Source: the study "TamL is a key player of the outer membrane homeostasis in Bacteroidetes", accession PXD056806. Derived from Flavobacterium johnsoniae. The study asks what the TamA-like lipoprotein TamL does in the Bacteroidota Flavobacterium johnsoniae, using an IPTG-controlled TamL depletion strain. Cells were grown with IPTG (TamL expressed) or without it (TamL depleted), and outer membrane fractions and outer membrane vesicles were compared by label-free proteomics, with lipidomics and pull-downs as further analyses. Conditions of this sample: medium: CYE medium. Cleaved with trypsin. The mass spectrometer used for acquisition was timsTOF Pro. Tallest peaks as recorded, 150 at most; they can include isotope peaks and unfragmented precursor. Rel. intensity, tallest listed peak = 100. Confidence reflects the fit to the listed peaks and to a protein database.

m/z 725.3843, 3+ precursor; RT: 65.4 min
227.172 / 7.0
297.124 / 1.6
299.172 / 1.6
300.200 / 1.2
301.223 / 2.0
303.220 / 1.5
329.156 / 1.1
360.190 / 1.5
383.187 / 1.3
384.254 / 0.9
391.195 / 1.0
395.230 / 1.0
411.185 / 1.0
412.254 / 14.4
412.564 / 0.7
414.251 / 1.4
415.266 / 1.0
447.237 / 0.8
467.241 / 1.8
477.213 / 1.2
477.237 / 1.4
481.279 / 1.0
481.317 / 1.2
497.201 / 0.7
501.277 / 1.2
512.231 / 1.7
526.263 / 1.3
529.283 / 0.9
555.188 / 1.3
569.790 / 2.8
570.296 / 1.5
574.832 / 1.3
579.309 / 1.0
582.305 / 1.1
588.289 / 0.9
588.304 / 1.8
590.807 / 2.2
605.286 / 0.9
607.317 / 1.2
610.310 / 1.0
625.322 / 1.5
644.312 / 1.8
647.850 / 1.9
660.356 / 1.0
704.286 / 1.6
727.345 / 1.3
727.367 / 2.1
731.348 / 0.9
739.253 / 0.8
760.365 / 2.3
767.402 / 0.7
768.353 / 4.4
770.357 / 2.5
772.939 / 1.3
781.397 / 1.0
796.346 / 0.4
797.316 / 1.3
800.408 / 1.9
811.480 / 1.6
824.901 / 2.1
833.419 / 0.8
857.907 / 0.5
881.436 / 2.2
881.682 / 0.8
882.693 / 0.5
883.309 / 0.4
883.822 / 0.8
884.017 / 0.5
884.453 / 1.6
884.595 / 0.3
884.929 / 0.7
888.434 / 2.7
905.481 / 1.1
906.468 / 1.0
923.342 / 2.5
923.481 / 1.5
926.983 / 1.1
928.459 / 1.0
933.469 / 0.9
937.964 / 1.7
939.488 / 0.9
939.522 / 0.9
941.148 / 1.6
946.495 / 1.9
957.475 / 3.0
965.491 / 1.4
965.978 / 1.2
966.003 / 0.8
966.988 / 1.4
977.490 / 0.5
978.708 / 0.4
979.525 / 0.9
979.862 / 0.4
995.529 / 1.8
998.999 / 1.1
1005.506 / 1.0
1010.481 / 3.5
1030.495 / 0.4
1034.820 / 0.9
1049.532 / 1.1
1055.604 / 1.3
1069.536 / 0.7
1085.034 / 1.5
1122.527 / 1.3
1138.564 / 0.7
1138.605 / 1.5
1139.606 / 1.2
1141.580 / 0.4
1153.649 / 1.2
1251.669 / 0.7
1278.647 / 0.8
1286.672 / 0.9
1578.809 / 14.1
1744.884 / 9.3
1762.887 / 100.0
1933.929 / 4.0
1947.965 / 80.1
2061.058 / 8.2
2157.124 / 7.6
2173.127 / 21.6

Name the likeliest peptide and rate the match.
LLGQPSPETLKELYQNSEK [very high, 99%]

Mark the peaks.
- 227.172: b2
- 299.172: internal LGQ
- 395.230: b4-NH3
- 411.185: internal PSPE
- 412.254: b4
- 477.237: y4
- 512.231: internal PSPET
- 569.790: y9 2+
- 570.296: y9 2+ isotope
- 579.309: b6-NH3
- 605.286: y5
- 625.322: internal PSPETL
- 768.353: y6
- 781.397: y13-NH3 2+
- 824.901: y14-NH3 2+
- 833.419: y14 2+
- 881.436: y7
- 905.481: b9-H2O
- 906.468: b16 2+
- 923.481: b9
- 965.491: y17-H2O 2+
- 965.978: y17-NH3 2+
- 1005.506: b18-H2O 2+
- 1010.481: y8
- 1138.564: y9
- 1251.669: y10
- 1578.809: y13
- 1744.884: y15-H2O
- 1762.887: y15
- 1947.965: y17
- 2061.058: y18

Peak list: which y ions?
y4, y5, y6, y7, y8, y9, y10, y13, y14, y15, y17 and y18.